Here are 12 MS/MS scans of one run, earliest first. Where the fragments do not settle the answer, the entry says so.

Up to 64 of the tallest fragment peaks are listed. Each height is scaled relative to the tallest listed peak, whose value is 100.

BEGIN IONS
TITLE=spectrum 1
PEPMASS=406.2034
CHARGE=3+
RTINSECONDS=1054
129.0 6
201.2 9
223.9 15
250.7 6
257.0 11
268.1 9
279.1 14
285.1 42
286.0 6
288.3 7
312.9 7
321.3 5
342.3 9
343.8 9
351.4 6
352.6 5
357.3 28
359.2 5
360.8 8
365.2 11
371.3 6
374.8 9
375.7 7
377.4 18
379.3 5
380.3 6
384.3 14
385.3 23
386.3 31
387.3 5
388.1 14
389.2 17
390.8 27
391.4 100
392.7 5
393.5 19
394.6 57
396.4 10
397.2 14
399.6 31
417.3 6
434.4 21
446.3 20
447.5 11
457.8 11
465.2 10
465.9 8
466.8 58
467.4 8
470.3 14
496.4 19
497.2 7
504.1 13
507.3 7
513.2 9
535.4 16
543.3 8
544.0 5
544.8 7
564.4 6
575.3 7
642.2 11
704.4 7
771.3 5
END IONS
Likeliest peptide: FHVEEEGK[+57.0215]GK, 70%; something unlisted, 30%
Observed mass: 1215.588 Da
Assigned peaks:
466.8: y8++
285.1: b2
386.3: b6++
446.3: y4
377.4: b6-H2O++
389.2: y3
535.4: y9++
223.9: y4++
384.3: b3
642.2: b5
513.2: b4
575.3: y5
288.3: y5++
704.4: y6
507.3: b8++
371.3: y3-H2O
417.3: y7++
129.0: y1-H2O
771.3: b6

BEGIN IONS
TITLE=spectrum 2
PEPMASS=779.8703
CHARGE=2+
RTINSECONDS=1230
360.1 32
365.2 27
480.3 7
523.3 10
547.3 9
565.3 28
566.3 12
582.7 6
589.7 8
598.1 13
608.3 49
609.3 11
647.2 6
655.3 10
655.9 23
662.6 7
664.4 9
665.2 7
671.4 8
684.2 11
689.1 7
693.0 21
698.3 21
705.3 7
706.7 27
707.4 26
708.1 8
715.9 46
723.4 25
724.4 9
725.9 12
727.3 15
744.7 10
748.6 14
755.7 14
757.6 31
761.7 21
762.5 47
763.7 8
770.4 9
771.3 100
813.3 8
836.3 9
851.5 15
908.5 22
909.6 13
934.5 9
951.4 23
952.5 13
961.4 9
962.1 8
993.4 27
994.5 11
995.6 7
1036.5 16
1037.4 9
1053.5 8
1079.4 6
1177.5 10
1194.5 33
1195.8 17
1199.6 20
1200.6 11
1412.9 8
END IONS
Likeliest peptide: C[+57.0215]AQYK[+57.0215]KDGADFAK, 60%; C[+57.0215]AQYKK[+57.0215]DGADFAK, 15%; something unlisted, 25%
The fragments leave the site open.
Observed mass: 1557.726 Da
Assigned peaks, taking the likeliest candidate:
771.3: p-H2O++
608.3: y6
1194.5: b10
360.1: b3
365.2: y3
723.4: y7
951.4: b7
1199.6: y10
1036.5: y9
851.5: y8
952.5: b7 isotope
1200.6: y10 isotope
609.3: y6 isotope
1177.5: b10-NH3
523.3: b4
934.5: b7-NH3
724.4: y7 isotope
1037.4: y9 isotope
836.3: b6
664.4: y11++
671.4: b11++
705.3: y7-H2O
480.3: y4
1079.4: b9

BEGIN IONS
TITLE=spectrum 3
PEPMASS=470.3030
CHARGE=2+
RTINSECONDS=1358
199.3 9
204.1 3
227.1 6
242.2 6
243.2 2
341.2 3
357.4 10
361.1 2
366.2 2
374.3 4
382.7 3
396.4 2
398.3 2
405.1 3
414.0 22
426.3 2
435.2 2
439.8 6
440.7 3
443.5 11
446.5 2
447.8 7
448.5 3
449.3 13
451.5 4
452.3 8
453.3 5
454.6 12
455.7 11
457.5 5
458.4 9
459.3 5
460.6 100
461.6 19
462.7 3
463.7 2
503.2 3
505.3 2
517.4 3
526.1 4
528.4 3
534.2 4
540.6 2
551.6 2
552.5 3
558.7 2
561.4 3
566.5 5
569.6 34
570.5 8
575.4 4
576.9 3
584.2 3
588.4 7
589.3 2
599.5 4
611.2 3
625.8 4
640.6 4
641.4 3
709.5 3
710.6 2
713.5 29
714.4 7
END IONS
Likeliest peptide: no reliable match
Observed mass: 938.591 Da

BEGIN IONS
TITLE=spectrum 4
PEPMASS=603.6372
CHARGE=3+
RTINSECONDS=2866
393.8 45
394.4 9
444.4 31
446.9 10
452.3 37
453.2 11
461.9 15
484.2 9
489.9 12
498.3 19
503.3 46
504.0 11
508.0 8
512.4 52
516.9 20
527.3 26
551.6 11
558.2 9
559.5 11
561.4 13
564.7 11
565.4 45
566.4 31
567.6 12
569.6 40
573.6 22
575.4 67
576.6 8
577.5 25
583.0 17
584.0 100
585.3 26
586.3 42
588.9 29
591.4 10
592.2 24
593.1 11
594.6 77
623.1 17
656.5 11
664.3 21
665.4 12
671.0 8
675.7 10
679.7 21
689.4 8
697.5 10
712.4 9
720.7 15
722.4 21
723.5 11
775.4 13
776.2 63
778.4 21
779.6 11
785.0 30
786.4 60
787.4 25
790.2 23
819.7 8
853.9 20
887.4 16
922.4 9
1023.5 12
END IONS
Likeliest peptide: [+57.0215]-C[+57.0215]KSQFTITPGSEQIR, 50%; C[+57.0215]K[+57.0215]SQFTITPGSEQIR, 20%; something unlisted, 30%
The fragments leave the site open.
Observed mass: 1807.890 Da
Assigned peaks, taking the likeliest candidate:
786.4: y7
512.4: b8++
393.8: y7++
444.4: y8++
527.3: y4-H2O
787.4: y7 isotope
887.4: y8
461.9: b7++
1023.5: b8
551.6: y10++
697.5: b12++
922.4: b7
689.4: y6

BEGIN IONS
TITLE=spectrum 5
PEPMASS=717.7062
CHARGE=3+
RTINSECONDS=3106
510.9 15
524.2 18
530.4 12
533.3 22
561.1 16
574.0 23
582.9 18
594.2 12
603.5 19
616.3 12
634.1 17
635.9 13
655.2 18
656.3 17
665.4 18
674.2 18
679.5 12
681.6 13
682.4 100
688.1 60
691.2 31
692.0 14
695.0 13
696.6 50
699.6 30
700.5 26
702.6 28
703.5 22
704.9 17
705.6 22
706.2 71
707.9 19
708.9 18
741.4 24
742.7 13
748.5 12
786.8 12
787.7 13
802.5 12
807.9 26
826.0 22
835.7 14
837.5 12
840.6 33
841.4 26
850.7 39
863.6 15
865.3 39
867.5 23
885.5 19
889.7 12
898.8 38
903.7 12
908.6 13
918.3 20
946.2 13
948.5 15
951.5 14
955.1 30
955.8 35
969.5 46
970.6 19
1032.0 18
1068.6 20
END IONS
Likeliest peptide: EILDSRGNPTVEVDLH[+57.0215]TAK, 20%; EILDSRGNPTVEVD[+57.0215]LHTAK, 15%; something unlisted, 65%
The fragments leave the site open.
Observed mass: 2150.097 Da
Assigned peaks, taking the likeliest candidate:
706.2: b13++
969.5: y8
898.8: y16++
840.6: y7
691.2: y12++
955.1: y17++
741.4: y6
867.5: b8-H2O
1068.6: y9
885.5: b8
970.6: y8 isotope
634.1: y11++

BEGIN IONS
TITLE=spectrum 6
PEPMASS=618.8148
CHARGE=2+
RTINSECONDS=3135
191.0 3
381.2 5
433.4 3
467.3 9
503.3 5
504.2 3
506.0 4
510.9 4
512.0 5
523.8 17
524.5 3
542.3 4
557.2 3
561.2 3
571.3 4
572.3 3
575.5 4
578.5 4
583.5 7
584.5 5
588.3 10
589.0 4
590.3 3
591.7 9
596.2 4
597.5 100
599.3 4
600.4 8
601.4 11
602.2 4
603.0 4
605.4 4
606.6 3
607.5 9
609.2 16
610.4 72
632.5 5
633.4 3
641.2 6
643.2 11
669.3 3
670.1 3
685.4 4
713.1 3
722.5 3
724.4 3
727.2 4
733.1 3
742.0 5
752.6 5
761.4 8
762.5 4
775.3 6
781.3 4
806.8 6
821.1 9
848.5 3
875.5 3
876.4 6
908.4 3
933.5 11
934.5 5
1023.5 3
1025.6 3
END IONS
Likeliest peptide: [+43.0058]-FLGDEETVRK, 90%
Formula: C53H85N15O19
Observed mass: 1235.615 Da
Assigned peaks:
523.8: y9++
933.5: y8
588.3: b5-NH3
467.3: y8++
761.4: y6
876.4: y7
503.3: y4
762.5: y6 isotope
605.4: b5
191.0: b1

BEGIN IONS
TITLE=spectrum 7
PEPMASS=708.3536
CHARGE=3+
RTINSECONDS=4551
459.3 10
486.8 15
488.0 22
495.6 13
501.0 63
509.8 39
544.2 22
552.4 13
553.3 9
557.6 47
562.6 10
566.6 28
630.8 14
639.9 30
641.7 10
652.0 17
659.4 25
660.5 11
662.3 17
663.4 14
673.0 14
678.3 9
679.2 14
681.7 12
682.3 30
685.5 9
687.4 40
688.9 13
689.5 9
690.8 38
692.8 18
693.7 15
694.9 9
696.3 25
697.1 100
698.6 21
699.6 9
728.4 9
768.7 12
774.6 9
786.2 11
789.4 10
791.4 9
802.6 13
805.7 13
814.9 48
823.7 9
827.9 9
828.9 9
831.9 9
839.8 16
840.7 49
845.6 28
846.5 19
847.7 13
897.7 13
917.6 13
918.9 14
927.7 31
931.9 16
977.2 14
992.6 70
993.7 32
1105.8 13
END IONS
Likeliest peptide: FNGGGHIN[-17.0265]HTIFWTNLSPK, 15%; FN[-17.0265]GGGHINHTIFWTNLSPK, 15%; something unlisted, 70%
The fragments leave the site open.
Observed mass: 2122.039 Da
Assigned peaks, taking the likeliest candidate:
992.6: y8
501.0: b10-H2O++
840.7: b15++
557.6: b11-H2O++
509.8: b10++
993.7: y8 isotope
639.9: b12++
566.6: b11++
845.6: y7
659.4: y6
846.5: y7 isotope
1105.8: y9
917.6: b9
660.5: y6 isotope
459.3: b9++

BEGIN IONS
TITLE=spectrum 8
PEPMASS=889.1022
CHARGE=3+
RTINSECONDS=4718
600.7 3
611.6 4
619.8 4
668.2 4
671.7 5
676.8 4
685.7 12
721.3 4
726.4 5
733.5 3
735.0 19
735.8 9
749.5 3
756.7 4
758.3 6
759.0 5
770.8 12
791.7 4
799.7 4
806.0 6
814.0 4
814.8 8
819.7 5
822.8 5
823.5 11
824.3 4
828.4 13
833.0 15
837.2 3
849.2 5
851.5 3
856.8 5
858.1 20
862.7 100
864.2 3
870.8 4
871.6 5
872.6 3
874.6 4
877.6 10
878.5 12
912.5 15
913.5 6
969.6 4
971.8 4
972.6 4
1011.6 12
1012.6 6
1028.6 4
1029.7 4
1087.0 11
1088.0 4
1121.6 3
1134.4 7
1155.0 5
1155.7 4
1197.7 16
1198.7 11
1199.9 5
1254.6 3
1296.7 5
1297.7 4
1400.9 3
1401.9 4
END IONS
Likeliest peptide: none found
Observed mass: 2664.285 Da

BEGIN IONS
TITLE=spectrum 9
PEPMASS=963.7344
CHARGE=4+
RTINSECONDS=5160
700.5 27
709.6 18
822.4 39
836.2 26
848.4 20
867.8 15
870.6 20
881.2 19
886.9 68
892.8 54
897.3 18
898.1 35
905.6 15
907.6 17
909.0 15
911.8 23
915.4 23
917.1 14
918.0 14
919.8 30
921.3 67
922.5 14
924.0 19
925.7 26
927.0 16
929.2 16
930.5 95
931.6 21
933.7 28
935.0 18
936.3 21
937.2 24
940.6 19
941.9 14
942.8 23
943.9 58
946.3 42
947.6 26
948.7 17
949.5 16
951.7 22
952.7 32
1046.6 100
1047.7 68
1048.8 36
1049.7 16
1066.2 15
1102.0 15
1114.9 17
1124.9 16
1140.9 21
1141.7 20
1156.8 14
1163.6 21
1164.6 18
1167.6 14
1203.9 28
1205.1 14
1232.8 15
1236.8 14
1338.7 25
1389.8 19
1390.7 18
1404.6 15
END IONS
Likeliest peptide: unassigned
Observed mass: 3850.908 Da

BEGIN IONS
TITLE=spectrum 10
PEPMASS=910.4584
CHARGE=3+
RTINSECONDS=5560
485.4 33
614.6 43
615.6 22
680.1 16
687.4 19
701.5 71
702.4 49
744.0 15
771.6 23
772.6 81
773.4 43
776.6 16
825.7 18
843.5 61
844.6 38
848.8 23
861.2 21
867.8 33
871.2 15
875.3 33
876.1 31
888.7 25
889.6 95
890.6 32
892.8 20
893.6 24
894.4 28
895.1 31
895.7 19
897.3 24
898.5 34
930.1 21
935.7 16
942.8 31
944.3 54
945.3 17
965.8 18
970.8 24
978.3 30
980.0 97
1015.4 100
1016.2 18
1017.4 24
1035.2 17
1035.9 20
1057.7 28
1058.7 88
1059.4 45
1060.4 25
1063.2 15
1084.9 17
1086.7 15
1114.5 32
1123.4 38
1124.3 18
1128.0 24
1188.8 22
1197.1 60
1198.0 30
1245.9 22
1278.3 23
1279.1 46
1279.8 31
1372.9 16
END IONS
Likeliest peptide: TAIQAAGYPDK[+57.0215]VVIGMDVAASEFYR, 45%; TAIQAAGYPD[+57.0215]KVVIGMDVAASEFYR, 10%; TAIQAAGYPDKVVIGMD[+57.0215]VAASEFYR, 10%; something unlisted, 35%
The fragments leave the site open.
Observed mass: 2728.353 Da
Assigned peaks, taking the likeliest candidate:
1015.4: b20++
980.0: b19++
1058.7: b21++
772.6: y6
701.5: y5
843.5: y7
944.3: b18++
1279.1: y23++
1059.4: y18++
614.6: y4
1123.4: y20++ or b22++
844.6: y7 isotope
485.4: y3 or b5
942.8: y8
894.4: b17++
1057.7: y9
771.6: b15++
1278.3: b24++
1245.9: y11
1188.8: y10
615.6: y4 isotope
776.6: b8
680.1: y12++

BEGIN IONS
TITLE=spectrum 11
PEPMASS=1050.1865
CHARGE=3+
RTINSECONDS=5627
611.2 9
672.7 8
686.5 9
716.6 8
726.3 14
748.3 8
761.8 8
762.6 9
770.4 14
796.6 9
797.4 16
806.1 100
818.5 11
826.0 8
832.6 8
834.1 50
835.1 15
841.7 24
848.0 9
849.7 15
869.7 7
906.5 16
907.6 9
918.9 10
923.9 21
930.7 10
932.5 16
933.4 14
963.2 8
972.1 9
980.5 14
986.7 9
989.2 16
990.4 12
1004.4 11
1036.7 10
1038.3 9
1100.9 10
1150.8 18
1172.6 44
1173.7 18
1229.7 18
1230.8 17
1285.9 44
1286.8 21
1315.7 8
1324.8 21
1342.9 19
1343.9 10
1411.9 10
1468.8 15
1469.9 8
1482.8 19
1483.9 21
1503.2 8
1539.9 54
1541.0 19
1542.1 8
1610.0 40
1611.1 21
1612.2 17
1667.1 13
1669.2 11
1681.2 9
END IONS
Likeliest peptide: no confident match
Observed mass: 3147.538 Da

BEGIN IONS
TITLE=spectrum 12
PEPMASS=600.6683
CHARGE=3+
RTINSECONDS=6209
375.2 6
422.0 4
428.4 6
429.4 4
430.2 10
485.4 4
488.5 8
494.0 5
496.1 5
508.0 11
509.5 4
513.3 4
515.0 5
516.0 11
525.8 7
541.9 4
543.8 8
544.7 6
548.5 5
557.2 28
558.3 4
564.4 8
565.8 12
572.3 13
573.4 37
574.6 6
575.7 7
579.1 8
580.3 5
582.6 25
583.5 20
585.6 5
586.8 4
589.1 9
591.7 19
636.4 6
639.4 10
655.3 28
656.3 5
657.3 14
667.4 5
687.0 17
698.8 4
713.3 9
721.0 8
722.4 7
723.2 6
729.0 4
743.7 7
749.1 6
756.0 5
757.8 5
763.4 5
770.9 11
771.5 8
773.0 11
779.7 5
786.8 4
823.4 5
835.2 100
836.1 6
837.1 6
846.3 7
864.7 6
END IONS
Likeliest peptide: [+57.0215]-GLKEGIPALDNFLDKL, 60%; GLK[+57.0215]EGIPALDNFLDKL, 10%; GLKE[+57.0215]GIPALDNFLDKL, 5%; something unlisted, 25%
The fragments leave the site open.
Observed mass: 1798.983 Da
Assigned peaks, taking the likeliest candidate:
835.2: b15++
573.4: y10++
655.3: b6
657.3: b12++
770.9: b14++
516.0: y9-H2O++
713.3: b13++
488.5: y4
823.4: b8
656.3: b6 isotope
485.4: b4

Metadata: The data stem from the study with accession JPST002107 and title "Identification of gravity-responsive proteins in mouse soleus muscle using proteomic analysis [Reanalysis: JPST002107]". Origin (species): Mus musculus. The sample: strain: C57BL/6J; material: soleus muscle; treatment: hypergravity. The proteins had been digested by trypsin. Instrument for these spectra: LTQ Orbitrap Elite. Fragment tolerance: 0.5 m/z.